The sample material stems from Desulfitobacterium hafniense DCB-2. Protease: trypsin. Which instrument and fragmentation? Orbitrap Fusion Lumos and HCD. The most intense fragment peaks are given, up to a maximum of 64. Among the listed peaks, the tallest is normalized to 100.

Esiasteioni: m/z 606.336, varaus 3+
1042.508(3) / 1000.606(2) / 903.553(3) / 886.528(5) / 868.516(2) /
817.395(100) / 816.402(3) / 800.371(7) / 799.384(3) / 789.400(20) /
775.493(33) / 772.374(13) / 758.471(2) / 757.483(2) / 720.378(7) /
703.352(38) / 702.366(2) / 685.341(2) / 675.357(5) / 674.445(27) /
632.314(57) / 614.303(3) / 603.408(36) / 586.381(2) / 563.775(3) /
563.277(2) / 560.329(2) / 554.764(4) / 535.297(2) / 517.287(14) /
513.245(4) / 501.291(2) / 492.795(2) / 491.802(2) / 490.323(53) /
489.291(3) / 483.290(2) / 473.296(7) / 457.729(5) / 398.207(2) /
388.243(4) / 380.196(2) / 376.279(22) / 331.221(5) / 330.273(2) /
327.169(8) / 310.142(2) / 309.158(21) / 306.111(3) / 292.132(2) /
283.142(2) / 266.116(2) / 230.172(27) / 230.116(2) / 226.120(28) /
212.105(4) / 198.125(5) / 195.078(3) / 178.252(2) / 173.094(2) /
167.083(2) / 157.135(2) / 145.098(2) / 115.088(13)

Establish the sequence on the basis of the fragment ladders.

Precursor: m/z 606.336; charge: 3+; neutral mass: 1815.986 Da.

y series from the C-terminal end, starting value H2O + H+ (19.018):
y1 376.279: +357.261 = K(+229.16)
y2 490.323: +114.044 = N
y3 603.408: +113.085 = L/I
y4 674.445: +71.037 = A
y5 775.493: +101.048 = T
y6 903.553: +128.060 = Q
y7 1000.606: +97.053 = P
Last y -> MH+ (whole peptide): 816.39 = a gap, left open

b fragments, read from the N-terminus, starting with one proton (1.007):
b1 331.221: +330.214 = T with the terminal +229.16
b2 388.243: +57.022 = G
b3 517.287: +129.044 = E
b4 632.314: +115.027 = possibly D
b5 703.352: +71.038 = A
b6 817.395: +114.043 = N
b8 1042.508: +225.113 = perhaps P + Q (order unknown)

These singly charged ions give only part of the sequence: [TMT6plex]-TGE[gap 115.027]ANPQTALNK[TMT6plex]. Leu and Ile weigh the same, so both are written L.

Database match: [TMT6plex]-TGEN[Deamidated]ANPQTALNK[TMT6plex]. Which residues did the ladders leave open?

Gap 115.027 -> N[Deamidated] (115.027)
Calculated mass 1815.973 Da; observed 1815.986 Da.

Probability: 99%
Peak identities: b6 817.395, b4 632.314, y2 490.323, b5 703.352, y3 603.408, y5 775.493, int. PQ 226.120, tag ion 230.172, y4 674.445, y1 376.279, int. PQT-18 309.158, a6 789.400, b3 517.287, int. PQT 327.169, y2-17 473.296, b6-17 800.371, y6-17 886.528, b1 331.221, int. PQ-28 198.125, a5 675.357, int. NP 212.105, b2 388.243, b6-18 799.384, b4-18 614.303, a3 489.291, y6 903.553, b8 1042.508, y7-18^2+ 491.802, int. TA-28 145.098, y5-18 757.483, int. ANP 283.142, y5-17 758.471, int. PQTA 398.207, int. TA 173.094, b5-18 685.341, y3-17 586.381, int. QT 230.116, y7 1000.606